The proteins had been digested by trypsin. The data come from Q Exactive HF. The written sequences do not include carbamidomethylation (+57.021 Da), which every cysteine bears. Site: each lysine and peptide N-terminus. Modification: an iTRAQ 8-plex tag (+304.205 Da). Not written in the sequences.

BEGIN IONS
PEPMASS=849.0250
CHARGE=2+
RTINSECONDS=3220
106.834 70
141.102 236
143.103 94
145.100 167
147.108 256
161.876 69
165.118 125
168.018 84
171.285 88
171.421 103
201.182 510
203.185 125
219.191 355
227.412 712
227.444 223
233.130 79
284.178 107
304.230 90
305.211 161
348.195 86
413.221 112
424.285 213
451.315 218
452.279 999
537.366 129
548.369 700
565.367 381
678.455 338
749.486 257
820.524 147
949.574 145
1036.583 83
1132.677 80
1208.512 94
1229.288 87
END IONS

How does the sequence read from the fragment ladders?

Precursor m/z 849.0250, charge 2+, neutral mass 1696.035 Da.

y ions read from the C-terminal end; the starting point is water plus a proton (19.018):
y1 451.315: +432.297 = K(+304.21)
y2 548.369: +97.054 = P
y 1132.677: +584.308 = a gap, left open
From the end of the y ladder to the whole peptide (MH+): 564.37 = a gap that may be F + L/I, after taking off the terminal +304.21 (this step gives no order)

b series from the N-terminal end, starting value H+ (1.007):
b1 452.279: +451.272 = F with the terminal +304.21
b2 565.367: +113.088 = L/I
b3 678.455: +113.088 = L/I
b4 749.486: +71.031 = A
b5 820.524: +71.038 = A
b6 949.574: +129.050 = E

b 949.574 plus y 548.369 differs from the neutral mass plus two protons by 200.11 = a gap that may be L/I + S, or T + V (this step gives no order)

Reading, N- to C-terminus: FLLAAE{200.11}PK (unresolved stretches are given as masses). L stands for leucine or isoleucine, which have the same mass.

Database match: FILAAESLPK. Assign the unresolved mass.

200.11: SL, 200.116 by calculation
Its calculated mass is 1696.038 Da, and the precursor gives 1696.035.

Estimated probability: 99%
Fragment assignments: 451.315 -> y1; 548.369 -> y2; 1132.677 -> y8; 452.279 -> b1; 565.367 -> b2; 678.455 -> b3; 749.486 -> b4; 820.524 -> b5; 949.574 -> b6; 1036.583 -> b7; 424.285 -> a1; 537.366 -> a2; 305.211 -> cleaved tag